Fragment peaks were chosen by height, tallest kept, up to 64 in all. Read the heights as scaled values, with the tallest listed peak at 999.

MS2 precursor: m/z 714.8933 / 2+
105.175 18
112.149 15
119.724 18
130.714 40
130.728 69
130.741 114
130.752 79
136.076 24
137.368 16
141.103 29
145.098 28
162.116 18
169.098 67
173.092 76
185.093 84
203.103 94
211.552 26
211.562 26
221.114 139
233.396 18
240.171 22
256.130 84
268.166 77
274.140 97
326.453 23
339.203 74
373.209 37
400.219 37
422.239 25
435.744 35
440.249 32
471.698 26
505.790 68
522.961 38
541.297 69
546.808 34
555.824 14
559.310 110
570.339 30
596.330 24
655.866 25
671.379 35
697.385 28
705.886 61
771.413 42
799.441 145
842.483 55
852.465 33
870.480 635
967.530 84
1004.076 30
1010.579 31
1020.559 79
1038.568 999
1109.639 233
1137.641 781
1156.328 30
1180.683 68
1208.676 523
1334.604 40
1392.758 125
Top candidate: VSVQRTQAPAVATT (near certain)
Modified residues: none; Monoisotopic mass: 1427.7732 Da; Precursor mass error: -0.8 ppm; Intensity explained: 79%; Protein: Small ribosomal subunit protein uS5 (RPS2, P15880)
Fragment matches:
  145.10 internal-AT-CO
  169.10 b2-H2O
  173.09 internal-AT
  203.10 y2-H2O
  221.11 y2
  268.17 b3-H2O
  274.14 y3-H2O
  339.20 internal-APAV
  373.21 y4-H2O
  435.74 b8²⁺
  440.25 internal-PAVAT
  541.30 y6-H2O
  559.31 y6
  570.34 b5
  596.33 b12-NH3²⁺
  671.38 b6
  705.89 prec-H2O²⁺
  799.44 b7
  842.48 a8
  852.47 b8-H2O
  870.48 b8
  967.53 b9
  1010.58 a10
  1020.56 b10-H2O
  1038.57 b10
  1109.64 a11
  1137.64 b11
  1180.68 a12
  1208.68 b12

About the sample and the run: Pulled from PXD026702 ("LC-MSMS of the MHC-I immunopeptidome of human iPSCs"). The sample was obtained from Homo sapiens. The study profiles MHC class I-presented peptides of human induced pluripotent stem cells to find pluripotency-associated peptides that could serve as shared tumor-specific antigens. Three iPSC lines were analysed either untreated or after interferon gamma treatment to raise MHC-I levels, each in two technical injections. The sample: strain: Fibro-iPSC; material: cells; treatment: untreated; extract: MHC class I immunoprecipitation (W6/32). Enzyme field: none; sample not digested. Run on Q Exactive HF.